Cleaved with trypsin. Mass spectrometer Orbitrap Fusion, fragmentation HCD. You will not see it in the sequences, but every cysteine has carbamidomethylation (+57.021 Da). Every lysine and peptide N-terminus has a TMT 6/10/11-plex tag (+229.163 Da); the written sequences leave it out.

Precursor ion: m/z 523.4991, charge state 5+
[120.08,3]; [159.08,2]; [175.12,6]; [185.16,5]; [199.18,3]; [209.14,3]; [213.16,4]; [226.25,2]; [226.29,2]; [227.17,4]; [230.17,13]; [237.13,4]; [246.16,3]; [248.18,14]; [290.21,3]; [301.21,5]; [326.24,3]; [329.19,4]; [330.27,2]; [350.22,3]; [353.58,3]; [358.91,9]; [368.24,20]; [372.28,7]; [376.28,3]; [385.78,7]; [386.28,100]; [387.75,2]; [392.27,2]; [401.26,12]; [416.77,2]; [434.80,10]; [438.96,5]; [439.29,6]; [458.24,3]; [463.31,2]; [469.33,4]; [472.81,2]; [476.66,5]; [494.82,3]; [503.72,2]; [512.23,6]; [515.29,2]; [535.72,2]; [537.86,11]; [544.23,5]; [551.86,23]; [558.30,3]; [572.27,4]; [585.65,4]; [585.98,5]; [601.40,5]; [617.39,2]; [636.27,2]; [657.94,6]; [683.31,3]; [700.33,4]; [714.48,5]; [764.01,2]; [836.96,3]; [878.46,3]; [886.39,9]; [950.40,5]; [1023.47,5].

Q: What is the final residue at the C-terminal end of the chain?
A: Arginine [R].

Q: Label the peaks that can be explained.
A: 175.12 = y1 +R | 246.16 = y2 +A | 636.27 = y5 +NEM[Oxidation] | 950.40 = y8 +GEQ | 544.23 = y9^2 +H | 301.21 = b1 +A | 386.28 = b3^2 +LK | 434.80 = b4^2 +P | 551.86 = b6^2 +PH | 368.24 = b6^3 | 601.40 = b7^2 +V | 401.26 = b7^3 | 657.94 = b8^2 +I | 438.96 = b8^3 | 714.48 = b9^2 +L | 476.66 = b9^3 | 764.01 = b10^2 +V | 617.39 = b13^3 +HGE | 329.19 = y3-64 | 458.24 = y4-64 | 572.27 = y5-64 | 700.33 = y6-64 | 886.39 = y8-64 | 512.23 = y9-64^2 | 535.72 = y9-17^2 | 185.16 = internal-VI-28 | 199.18 = internal-IL-28 | 209.14 = internal-HV-28 | 213.16 = internal-VI | 227.17 = internal-IL | 237.13 = internal-HV | 326.24 = internal-VIL | 350.22 = internal-HVI | 230.17 = intact tag | 439.29 = b8^3 M+1

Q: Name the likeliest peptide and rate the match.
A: ALKPPHVILVHGEQNEM[Oxidation]AR (confident, 99%)

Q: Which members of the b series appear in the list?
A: b1, b3, b4, b6, b7, b8, b9, b10 and b13.

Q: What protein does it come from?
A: Cleavage and polyadenylation specificity factor subunit 3 (CPSF3, Q9UKF6), residues 408 to 426.

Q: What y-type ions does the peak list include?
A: y1, y2, y5, y8 and y9.

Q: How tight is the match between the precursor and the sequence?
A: Error -1.4 ppm vs. calculated m/z 523.4998.